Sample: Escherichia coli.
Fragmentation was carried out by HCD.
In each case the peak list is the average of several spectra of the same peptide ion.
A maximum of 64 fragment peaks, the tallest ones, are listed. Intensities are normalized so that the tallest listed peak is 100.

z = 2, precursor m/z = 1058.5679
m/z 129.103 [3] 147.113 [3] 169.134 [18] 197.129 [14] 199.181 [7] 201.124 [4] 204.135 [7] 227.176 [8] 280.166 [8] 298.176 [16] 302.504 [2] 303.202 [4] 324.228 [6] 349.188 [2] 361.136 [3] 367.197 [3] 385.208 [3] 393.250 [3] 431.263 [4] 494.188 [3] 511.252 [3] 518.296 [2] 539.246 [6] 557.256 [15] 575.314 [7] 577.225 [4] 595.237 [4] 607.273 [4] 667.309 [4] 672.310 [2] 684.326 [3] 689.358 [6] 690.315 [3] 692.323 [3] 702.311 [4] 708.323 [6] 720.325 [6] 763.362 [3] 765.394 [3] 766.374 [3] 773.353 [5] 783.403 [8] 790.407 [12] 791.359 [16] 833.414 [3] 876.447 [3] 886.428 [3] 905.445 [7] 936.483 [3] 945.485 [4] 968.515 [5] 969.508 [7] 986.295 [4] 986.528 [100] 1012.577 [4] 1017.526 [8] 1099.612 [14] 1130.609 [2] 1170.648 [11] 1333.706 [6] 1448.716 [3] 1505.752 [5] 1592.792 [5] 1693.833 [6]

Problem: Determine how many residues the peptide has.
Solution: 22 amino acid residues.

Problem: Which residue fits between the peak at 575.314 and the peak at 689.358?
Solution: The distance between the peaks is 114.044, which fits the residue mass of asparagine (N), 114.043.

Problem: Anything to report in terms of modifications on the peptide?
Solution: No.

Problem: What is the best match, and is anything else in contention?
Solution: ILPVTSGDYAIPVTNGSGAVGK - 99%

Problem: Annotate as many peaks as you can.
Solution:
y11: 986.53
internal-PV-CO: 169.13
internal-PVT: 298.18
internal-PVTSGD: 557.26
internal-PV: 197.13
y12: 1099.61
y9: 790.41
y13: 1170.65
b10: 1017.53
b2: 227.18
internal-PVT-H2O: 280.17
y7: 575.31
a2: 199.18
y2: 204.14
y11-NH3: 969.51
y14: 1333.71
y8: 689.36
y18: 1693.83
b3: 324.23
y16: 1505.75
y17: 1592.79
y11-H2O: 968.52
y3: 303.20
y5: 431.26
internal-VT: 201.12
y20++: 945.49
internal-PVTS: 385.21
y1-H2O: 129.10
internal-TSGD: 361.14
y1: 147.11
y20-H2O++: 936.48
y6: 518.30
b11: 1130.61

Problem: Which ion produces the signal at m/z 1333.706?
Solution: The ion at m/z 1333.706 is y14, corresponding to the last 14 residues (YAIPVTNGSGAVGK), charge 1+.

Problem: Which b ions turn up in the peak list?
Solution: b2, b3, b10 and b11.

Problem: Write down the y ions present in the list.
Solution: y1, y2, y3, y5, y6, y7, y8, y9, y11, y12, y13, y14, y16, y17, y18 and y20.